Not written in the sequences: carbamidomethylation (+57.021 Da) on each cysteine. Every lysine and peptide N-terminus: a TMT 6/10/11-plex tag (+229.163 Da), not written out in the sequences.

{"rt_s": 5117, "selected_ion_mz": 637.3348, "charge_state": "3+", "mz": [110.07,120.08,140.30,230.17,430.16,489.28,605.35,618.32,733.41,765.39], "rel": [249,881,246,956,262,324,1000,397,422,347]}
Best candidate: LFDQGGNALFESINR (prob. 0.90)
Mods: only the fixed ones | Formula: C82[13C]4H133N22[15N]O26 | Precursor error: -3.7 ppm | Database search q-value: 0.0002 | Source protein: Complex III subunit 9 (uqcr10, A0A0G2L2Q2) | Precursor neutral mass: 1908.983 Da
Explained peaks: {"immonium F": 120.08, "cleaved tag": 230.17, "y4": 489.28, "b3": 605.35, "y5": 618.32, "b4": 733.41, "y6": 765.39}

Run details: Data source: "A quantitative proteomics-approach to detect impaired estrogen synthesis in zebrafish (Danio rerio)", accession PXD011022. The biological source of the sample is Danio rerio. Sample details: material: testis; time: 21 days exposure. The digesting enzyme was trypsin. The mass spectrometer used for acquisition was Q Exactive.